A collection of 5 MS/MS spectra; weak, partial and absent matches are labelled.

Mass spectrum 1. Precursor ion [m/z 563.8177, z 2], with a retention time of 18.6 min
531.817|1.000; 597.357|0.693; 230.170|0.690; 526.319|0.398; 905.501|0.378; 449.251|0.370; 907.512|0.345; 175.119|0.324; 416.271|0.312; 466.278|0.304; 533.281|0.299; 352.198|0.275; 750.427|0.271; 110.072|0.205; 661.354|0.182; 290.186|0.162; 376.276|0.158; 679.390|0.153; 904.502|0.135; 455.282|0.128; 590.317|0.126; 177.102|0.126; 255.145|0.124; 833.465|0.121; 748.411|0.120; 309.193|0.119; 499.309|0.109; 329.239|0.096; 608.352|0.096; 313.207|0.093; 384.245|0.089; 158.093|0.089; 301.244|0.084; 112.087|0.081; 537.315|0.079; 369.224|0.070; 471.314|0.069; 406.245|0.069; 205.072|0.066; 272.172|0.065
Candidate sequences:
- (tmt)-M(ox)AAAAPPPR - secure
Precursor error: +3.6 ppm
Ion assignments: 112.087 imm R-NH3; 158.093 y1-NH3; 175.119 y1; 230.170 cleaved tag; 255.145 y2-NH3; 272.172 y2; 352.198 y3-NH3; 369.224 y3; 384.245 b2-CH4SO; 449.251 y4-NH3; 455.282 b3-CH4SO; 466.278 y4; 526.319 b4-CH4SO; 531.817 precursor-CH4SO(2+); 537.315 y5; 590.317 b4; 597.357 b5-CH4SO; 608.352 y6; 661.354 b5; 679.390 y7; 750.427 y8

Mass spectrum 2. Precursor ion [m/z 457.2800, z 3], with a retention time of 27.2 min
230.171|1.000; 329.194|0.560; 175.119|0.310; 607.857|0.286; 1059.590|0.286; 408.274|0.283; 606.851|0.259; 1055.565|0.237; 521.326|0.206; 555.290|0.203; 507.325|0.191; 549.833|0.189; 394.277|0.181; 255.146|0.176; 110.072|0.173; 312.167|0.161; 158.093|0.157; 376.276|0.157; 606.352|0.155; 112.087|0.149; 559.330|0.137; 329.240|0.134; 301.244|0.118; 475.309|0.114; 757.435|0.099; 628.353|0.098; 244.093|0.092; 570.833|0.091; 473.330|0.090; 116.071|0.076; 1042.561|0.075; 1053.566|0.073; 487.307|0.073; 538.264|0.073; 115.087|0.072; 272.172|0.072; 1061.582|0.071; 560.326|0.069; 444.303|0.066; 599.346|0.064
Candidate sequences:
- (tmt)-VEK(tmt)PEGPR - secure
Precursor error: +3.7 ppm
Ion assignments: 112.087 imm R-NH3; 158.093 y1-NH3; 175.119 y1; 230.171 cleaved tag; 255.146 y2-NH3; 272.172 y2; 301.244 a1; 312.167 y3-NH3; 329.194 y3; 329.240 b1; 408.274 b3(2+); 521.326 b5(2+); 538.264 y5-NH3; 549.833 b6(2+); 555.290 y5

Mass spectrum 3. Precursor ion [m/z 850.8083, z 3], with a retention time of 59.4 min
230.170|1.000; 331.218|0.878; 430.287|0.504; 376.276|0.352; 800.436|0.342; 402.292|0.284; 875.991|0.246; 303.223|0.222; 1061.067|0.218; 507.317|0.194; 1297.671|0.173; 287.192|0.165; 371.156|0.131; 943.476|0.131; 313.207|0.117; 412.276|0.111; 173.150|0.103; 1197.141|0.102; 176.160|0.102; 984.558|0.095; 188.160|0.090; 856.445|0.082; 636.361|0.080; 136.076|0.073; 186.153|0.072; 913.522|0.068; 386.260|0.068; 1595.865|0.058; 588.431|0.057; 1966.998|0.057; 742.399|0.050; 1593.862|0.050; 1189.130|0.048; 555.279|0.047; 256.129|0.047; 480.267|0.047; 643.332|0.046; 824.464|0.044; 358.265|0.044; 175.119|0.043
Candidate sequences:
- (tmt)-TVPTGDLALRPGTVSGYEMK(tmt) - secure
Precursor error: +4.0 ppm
Ion assignments: 136.076 imm Y; 230.170 cleaved tag; 256.129 int(PTG); 303.223 a1; 331.218 b1; 358.265 y1-H2O; 371.156 int(PTGD); 376.276 y1; 402.292 a2; 412.276 b2-H2O; 430.287 b2; 507.317 y2; 555.279 int(PTGDLA); 636.361 y3; 800.436 b6; 856.445 y5; 875.991 y14(2+); 913.522 b7; 943.476 y6; 984.558 b8; 1061.067 y18(2+); 1297.671 y10

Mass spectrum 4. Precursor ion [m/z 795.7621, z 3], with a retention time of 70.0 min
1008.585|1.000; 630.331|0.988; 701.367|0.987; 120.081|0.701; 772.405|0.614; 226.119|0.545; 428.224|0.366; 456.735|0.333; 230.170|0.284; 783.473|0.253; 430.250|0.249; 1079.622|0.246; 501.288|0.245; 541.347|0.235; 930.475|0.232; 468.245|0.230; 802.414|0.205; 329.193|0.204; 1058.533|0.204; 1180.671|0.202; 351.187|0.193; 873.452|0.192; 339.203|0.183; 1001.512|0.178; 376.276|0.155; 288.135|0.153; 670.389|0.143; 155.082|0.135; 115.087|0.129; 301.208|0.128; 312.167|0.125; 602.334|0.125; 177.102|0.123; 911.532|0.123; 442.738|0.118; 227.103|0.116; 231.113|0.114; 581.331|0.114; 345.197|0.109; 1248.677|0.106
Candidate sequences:
- (tmt)-AEAEAATGAGFTAPQIELVGPR - uncertain
- (tmt)-AEAEAATGAGFTAPQLELVGPR - uncertain
Ion assignments (top candidate): 120.081 imm F; 155.082 int(GP); 226.119 int(PQ); 230.170 cleaved tag; 301.208 b1; 312.167 y3-NH3; 329.193 y3; 339.203 int(PQI); 430.250 b2; 468.245 int(PQIE); 501.288 b3; 541.347 y5; 581.331 int(PQIEL); 602.334 a4; 630.331 b4; 670.389 y6; 701.367 b5; 772.405 b6; 783.473 y7; 873.452 b7; 911.532 y8; 930.475 b8; 1001.512 b9; 1008.585 y9; 1058.533 b10; 1079.622 y10; 1180.671 y11

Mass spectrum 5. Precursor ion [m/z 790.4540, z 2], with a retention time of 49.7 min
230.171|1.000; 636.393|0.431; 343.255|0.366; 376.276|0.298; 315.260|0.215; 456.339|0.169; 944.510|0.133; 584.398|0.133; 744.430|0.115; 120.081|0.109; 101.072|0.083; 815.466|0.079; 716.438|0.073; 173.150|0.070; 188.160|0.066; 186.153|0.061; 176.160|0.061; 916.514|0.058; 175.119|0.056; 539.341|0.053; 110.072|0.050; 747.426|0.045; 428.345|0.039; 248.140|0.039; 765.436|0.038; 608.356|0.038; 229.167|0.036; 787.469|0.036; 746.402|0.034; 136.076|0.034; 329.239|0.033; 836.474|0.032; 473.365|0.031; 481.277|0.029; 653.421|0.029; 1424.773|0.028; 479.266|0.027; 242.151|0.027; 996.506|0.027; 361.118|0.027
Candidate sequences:
- (tmt)-LLQC(cam)AEPYK(tmt) - secure
Precursor error: +5.6 ppm
Ion assignments: 101.072 imm Q; 136.076 imm Y; 230.171 cleaved tag; 242.151 int(LQ); 315.260 a1; 343.255 b1; 361.118 int(C(cam)AE); 376.276 y1; 428.345 a2; 456.339 b2; 539.341 y2; 584.398 b3; 636.393 y3; 716.438 a4; 744.430 b4; 747.426 y4-H2O; 765.436 y4; 787.469 a5; 815.466 b5; 836.474 y5; 916.514 a6; 944.510 b6; 996.506 y6

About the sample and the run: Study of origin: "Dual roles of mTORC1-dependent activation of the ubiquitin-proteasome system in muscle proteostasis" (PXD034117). The sample analysed here came from Mus musculus. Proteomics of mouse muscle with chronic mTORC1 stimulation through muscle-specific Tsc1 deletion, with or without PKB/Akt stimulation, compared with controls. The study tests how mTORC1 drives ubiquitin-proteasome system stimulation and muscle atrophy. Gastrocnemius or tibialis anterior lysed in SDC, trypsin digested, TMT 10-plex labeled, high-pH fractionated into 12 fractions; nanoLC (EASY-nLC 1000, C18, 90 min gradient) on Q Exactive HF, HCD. Sample conditions: material: skeletal muscle. The peptides result from digestion with trypsin. Instrument: Q Exactive HF.